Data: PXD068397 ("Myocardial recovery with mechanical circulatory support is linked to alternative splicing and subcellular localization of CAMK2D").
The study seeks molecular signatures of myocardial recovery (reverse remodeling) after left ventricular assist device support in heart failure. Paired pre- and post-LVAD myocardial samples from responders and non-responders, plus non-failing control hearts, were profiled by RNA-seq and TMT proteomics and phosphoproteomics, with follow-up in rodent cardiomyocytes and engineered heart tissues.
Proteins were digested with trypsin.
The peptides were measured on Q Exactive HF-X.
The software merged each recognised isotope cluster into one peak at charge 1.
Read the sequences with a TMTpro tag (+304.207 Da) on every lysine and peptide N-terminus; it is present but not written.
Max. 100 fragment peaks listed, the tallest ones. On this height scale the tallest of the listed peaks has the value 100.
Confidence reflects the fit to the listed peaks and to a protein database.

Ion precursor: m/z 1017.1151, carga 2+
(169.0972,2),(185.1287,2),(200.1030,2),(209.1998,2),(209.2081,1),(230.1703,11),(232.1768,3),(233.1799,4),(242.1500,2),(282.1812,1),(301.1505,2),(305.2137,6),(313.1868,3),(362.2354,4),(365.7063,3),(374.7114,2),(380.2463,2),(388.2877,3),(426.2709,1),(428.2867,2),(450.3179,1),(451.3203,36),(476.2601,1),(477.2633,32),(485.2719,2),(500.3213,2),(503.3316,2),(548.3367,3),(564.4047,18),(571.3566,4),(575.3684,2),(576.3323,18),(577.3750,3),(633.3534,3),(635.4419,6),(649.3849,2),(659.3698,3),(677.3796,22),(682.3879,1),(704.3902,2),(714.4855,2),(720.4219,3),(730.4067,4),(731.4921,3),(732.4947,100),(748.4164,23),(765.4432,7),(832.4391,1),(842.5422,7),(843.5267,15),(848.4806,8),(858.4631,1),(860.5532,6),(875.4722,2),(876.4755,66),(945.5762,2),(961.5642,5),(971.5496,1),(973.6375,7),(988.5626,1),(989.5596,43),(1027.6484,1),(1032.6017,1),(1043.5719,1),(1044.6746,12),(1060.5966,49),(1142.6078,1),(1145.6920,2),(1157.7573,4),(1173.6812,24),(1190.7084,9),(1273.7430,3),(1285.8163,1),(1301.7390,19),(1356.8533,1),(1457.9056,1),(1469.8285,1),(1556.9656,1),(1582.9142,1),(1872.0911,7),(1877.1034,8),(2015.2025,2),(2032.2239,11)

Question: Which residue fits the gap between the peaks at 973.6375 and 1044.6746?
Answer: Delta = 71.0371; match: alanine (A) (residue mass 71.0371).

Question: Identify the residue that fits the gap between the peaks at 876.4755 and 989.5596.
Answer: The residue mass of leucine or isoleucine (L/I) is 113.0841, which matches the gap of 113.0841.

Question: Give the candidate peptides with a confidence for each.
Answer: GDVTAQIALQPALK
Posterior probability: 0.99

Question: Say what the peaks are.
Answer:
169.0972 PA internal
185.1287 IA internal
200.1030 AQ internal
242.1500 QI internal
282.1812 PAL internal
301.1505 TAQ internal
305.2137 cleaved tag
313.1868 AQI internal
362.2354 b1
426.2709 QIAL internal
451.3203 y1
477.2633 b2
548.3367 a3
564.4047 y2
576.3323 b3
635.4419 y3
649.3849 a4
659.3698 b4-H2O
677.3796 b4
714.4855 y4-H2O
720.4219 a5
730.4067 b5-H2O
732.4947 y4
748.4164 b5
843.5267 y5-NH3
848.4806 a6
858.4631 b6-H2O
860.5532 y5
876.4755 b6
961.5642 a7
971.5496 b7-H2O
973.6375 y6
989.5596 b7
1027.6484 y7-NH3
1032.6017 a8
1043.5719 b8-NH3
1044.6746 y7
1060.5966 b8
1145.6920 a9
1157.7573 y8
1173.6812 b9
1273.7430 a10
1285.8163 y9
1301.7390 b10
1356.8533 y10
1457.9056 y11
1469.8285 b12
1556.9656 y12
1582.9142 b13

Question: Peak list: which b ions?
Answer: b1, b2, b3, b4, b5, b6, b7, b8, b9, b10, b12 and b13.

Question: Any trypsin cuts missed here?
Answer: It has none.

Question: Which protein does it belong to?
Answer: Superoxide dismutase [Mn], mitochondrial (SOD2, P04179), residues 76 to 89.